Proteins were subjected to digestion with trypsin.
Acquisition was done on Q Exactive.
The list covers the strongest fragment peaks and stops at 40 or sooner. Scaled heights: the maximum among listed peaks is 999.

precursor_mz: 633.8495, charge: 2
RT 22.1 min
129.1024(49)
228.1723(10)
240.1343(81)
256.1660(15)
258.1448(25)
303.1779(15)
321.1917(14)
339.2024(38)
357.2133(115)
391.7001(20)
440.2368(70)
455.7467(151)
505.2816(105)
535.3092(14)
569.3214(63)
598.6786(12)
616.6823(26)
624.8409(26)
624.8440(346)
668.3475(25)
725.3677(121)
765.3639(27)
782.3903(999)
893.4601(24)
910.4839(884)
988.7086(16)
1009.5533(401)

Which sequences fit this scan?
#1 EKVKGGVEHAGR (confident)

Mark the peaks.
228.1723 -> internal KV | 240.1343 -> b2-H2O | 258.1448 -> b2 | 303.1779 -> y3 | 339.2024 -> b3-H2O | 357.2133 -> b3 | 391.7001 -> y8++ | 440.2368 -> y4 | 455.7467 -> y9++ | 505.2816 -> y10++ | 624.8440 -> p-H2O++ | 668.3475 -> y6 | 725.3677 -> y7 | 765.3639 -> y8-NH3 | 782.3903 -> y8 | 893.4601 -> y9-NH3 | 910.4839 -> y9 | 1009.5533 -> y10

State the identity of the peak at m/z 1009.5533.
m/z 1009.5533 = y10; the last 10 residues (VKGGVEHAGR), charge 1+.

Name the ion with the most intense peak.
m/z 782.3903 represents y8, namely the last 8 residues (GGVEHAGR), charge 1+.

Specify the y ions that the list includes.
y3, y4, y6, y7, y8, y9 and y10.

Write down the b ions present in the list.
b2 and b3.